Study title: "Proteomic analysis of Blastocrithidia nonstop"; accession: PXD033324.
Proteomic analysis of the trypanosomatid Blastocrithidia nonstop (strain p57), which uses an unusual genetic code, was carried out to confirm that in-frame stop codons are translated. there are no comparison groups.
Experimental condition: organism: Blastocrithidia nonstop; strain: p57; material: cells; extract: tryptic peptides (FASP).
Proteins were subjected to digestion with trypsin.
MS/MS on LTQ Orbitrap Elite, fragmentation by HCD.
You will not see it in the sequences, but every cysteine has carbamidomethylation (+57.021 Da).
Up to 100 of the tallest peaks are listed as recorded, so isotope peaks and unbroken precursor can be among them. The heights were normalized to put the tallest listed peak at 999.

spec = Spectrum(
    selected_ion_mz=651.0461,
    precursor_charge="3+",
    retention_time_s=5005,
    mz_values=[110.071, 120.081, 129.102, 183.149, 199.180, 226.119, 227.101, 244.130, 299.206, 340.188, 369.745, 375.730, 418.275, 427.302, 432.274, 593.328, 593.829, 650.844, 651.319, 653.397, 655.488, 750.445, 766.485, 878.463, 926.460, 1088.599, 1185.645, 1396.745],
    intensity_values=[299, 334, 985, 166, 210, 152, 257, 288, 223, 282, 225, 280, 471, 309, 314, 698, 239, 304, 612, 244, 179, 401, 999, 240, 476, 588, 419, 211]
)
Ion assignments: y7 = 878.46, y9 = 1088.60, y10 = 1185.65, y10²⁺ = 593.33, b3 = 299.21, b4 = 427.30, b6 = 653.40, b7 = 766.49, b8²⁺ = 432.27, int(PE) = 227.10, int(DK) = 244.13, int(PEI) = 340.19, imm F = 120.08, y10²⁺ iso1 = 593.83
Assignment: KGLKPEIPPLENFLDKL
Assignment confidence: 0.90
PTMs: none; Theoretical neutral mass: 1950.1190 Da; Mass error: -1.3 ppm; Matched intensity: 52%; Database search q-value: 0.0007; Measured neutral mass: 1950.116 Da